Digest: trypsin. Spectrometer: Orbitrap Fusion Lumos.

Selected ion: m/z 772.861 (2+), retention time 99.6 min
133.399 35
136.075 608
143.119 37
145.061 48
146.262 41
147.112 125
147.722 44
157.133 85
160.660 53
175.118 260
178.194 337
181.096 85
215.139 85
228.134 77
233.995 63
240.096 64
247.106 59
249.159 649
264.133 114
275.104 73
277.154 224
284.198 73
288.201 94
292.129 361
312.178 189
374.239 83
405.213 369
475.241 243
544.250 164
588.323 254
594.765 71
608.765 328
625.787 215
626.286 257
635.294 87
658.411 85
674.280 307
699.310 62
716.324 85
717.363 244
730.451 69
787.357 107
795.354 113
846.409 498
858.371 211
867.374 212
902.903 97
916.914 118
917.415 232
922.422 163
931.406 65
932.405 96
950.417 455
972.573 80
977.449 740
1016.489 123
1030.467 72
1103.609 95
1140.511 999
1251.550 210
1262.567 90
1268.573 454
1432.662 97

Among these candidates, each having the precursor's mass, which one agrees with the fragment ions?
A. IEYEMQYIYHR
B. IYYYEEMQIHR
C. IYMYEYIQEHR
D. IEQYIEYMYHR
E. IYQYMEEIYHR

E, IYQYMEEIYHR. Number of matched b and y ions: 5 for A, 5 for B, 5 for C, 4 for D and 13 for E.

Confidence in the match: 99%
Annotation: immonium Y (136.075); y1 (175.118); a2 (249.159); int(YQ-28) (264.133); b2 (277.154); int(YQ) (292.129); y2 (312.178); b3 (405.213); y3 (475.241); y4 (588.323); y9-18^2 (625.787); y9-18^2 isotope (626.286); b5 (699.310); y10^2 (716.324); y5 (717.363); y6 (846.409); y7 (977.449); y8 (1140.511); y9-17 (1251.550); y9 (1268.573)